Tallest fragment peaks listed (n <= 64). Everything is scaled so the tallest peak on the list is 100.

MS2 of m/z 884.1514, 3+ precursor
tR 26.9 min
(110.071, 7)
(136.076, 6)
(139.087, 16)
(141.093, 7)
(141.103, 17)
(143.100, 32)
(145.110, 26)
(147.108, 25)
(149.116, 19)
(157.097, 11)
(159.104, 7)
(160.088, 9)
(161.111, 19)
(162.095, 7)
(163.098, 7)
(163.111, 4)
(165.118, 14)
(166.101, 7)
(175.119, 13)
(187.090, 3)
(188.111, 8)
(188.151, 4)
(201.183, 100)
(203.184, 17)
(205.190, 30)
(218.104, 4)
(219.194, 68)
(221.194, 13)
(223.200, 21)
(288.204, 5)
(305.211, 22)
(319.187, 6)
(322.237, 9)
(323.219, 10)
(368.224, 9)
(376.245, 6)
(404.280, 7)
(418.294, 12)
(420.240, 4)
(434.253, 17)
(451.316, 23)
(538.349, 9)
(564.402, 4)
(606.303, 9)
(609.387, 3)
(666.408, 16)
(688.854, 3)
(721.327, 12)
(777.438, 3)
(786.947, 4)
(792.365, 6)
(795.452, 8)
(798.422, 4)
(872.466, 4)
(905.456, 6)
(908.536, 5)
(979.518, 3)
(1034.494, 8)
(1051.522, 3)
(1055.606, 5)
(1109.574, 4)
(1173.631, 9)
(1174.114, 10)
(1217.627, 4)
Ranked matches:
1) (+304.21)-EGDDALEK(+304.21)EFLEGASK(+304.21) - 99%
PTMs: an iTRAQ 8-plex tag on the N-terminus, an iTRAQ 8-plex tag on K8 and an iTRAQ 8-plex tag on K16; Monoisotopic mass: 2649.4266 Da; Mass error: +2.2 ppm; Cleavages seen: 13 of 15; Observed mass: 2649.432 Da; Order not fixed by the main ion series: G2-D3, K8-E9
Fragment matches:
m/z 305.21: whole tag
m/z 434.25: b(1)
m/z 451.32: y(1)
m/z 538.35: y(2)
m/z 606.30: b(3)
m/z 609.39: y(3)
m/z 666.41: y(4)
m/z 721.33: b(4)
m/z 777.44: y(5)-H2O
m/z 792.37: b(5)
m/z 795.45: y(5)
m/z 798.42: b(9)++
m/z 905.46: b(6)
m/z 908.54: y(6)
m/z 1034.49: b(7)
m/z 1055.61: y(7)

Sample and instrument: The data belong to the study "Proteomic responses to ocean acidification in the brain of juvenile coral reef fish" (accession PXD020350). The material is from Acanthochromis polyacanthus. Experimental condition: material: whole brain; time: juvenile, 5 weeks old; extract: protein, tryptic peptides, SCX fractionated; mixed channels: control and elevated CO2 (short-term, long-term, inter-generational) for sensitive and tolerant parental phenotypes. Proteins were digested with trypsin. MS/MS acquired on Q Exactive HF.